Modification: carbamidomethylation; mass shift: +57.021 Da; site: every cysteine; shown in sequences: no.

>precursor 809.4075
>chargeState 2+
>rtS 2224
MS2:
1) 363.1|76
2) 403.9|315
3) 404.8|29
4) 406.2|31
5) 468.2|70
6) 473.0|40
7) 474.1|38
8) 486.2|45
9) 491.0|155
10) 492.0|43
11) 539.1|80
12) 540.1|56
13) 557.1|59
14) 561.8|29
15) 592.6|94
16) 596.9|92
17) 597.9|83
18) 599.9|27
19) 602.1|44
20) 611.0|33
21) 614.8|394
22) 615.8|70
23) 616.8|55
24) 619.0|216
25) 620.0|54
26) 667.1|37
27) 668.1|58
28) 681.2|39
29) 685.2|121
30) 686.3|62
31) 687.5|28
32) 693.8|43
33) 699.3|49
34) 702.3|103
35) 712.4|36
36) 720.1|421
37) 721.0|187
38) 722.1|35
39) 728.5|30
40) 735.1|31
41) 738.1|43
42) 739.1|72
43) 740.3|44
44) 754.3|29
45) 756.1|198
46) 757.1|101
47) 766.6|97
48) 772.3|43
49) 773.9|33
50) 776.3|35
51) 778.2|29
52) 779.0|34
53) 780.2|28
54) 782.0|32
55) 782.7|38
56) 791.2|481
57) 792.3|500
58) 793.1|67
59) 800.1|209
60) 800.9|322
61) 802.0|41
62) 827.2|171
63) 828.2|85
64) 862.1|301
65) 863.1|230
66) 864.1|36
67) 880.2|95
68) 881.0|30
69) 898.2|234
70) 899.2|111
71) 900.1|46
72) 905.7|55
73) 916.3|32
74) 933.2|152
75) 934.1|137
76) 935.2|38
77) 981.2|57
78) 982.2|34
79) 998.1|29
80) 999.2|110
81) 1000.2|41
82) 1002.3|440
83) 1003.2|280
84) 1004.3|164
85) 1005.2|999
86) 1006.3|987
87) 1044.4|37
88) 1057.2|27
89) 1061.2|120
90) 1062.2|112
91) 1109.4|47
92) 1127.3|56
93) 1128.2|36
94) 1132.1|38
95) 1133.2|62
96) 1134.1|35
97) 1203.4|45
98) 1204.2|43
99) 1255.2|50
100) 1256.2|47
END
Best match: TLAEAAQAAATQQTDK
Confidence: high, 99%
Formula: C66H112N20O27
Theoretical neutral mass: 1616.8006 Da
Precursor neutral mass: 1616.800 Da
Order not fixed by the main ion series: T1-L2, A3-E4, T14-K16
Annotation:
y(3) 363.1
y(4)-H2O 473.0
b(5) 486.2
y(4) 491.0
y(4) 13C 492.0
b(6)-H2O 539.1
b(6) 557.1
y(5) 619.0
y(5) 13C 620.0
b(7)-H2O 667.1
b(7)-NH3 668.1
b(7) 685.2
b(7) 13C 686.3
y(14)++ 702.3
y(6) 720.1
y(6) 13C 721.0
b(8)-H2O 738.1
b(8)-NH3 739.1
b(8) 756.1
b(8) 13C 757.1
y(7) 791.2
prec-H2O++ 800.1
b(9) 827.2
b(9) 13C 828.2
y(8) 862.1
b(10)-H2O 880.2
b(10)-H2O 13C 881.0
b(10) 898.2
b(10) 13C 899.2
y(9) 933.2
b(11)-H2O 981.2
b(11) 999.2
b(11) 13C 1000.2
y(10) 1061.2
b(12)-H2O 1109.4
y(12) 1203.4

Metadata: Proteolysis was carried out with trypsin. Fragmentation type: CID. Fragment tolerance: 0.5 m/z.